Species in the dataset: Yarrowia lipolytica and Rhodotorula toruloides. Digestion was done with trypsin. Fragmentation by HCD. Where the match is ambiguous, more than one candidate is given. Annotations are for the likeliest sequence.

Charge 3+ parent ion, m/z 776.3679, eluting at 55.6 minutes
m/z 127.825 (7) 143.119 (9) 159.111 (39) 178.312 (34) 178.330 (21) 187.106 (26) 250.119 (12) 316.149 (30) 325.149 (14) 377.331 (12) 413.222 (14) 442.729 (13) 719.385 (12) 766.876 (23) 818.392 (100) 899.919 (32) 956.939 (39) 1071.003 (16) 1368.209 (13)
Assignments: y15(2+) (818.392) | y16(2+) (899.919) | y17(2+) (956.939) | y19(2+) (1071.003) | b2 (187.106) | b3 (316.149) | a2 (159.111)
ID: SVEVNYPTNFYAAHNISSDAK
Confidence: highly likely, 90%
Calculated mass: 2326.0866 Da; Precursor error: -2.0 ppm; Matched intensity: 61%; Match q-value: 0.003; Neutral mass: 2326.082 Da